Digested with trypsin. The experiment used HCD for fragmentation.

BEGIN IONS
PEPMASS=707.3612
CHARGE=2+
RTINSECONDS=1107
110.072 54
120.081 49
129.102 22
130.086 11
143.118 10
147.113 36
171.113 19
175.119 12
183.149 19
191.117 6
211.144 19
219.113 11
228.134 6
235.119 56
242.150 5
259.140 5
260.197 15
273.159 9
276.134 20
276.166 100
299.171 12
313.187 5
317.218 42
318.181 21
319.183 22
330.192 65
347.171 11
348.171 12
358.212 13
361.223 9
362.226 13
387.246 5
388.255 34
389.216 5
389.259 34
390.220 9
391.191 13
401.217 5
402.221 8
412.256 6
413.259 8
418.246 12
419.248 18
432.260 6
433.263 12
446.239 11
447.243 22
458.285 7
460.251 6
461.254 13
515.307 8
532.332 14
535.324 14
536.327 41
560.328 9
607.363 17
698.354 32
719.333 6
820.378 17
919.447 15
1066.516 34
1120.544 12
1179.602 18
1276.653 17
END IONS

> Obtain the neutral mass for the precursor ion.
Taking the proton mass 1.00728 off the m/z and then multiplying by 2 gives 1412.708 Da.

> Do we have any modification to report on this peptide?
Nope.

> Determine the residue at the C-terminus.
Arginine, symbol R.

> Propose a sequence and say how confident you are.
HPLFVTNVDDTR
Est. probability: 99%
Alternatives: none

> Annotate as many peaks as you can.
175.12 y1, 276.17 y2, 391.19 y3, 719.33 y6, 820.38 y7, 919.45 y8, 1066.52 y9, 1179.60 y10, 1276.65 y11, 235.12 b2, 259.14 y2-NH3, 330.19 b3-H2O, 446.24 b8-NH3++, 1120.54 b10-H2O, 698.35 parent-H2O++, 183.15 int. PL-CO, 211.14 int. PL, 358.21 int. PLF, 110.07 immonium H, 120.08 immonium F

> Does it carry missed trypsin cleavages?
No site was missed.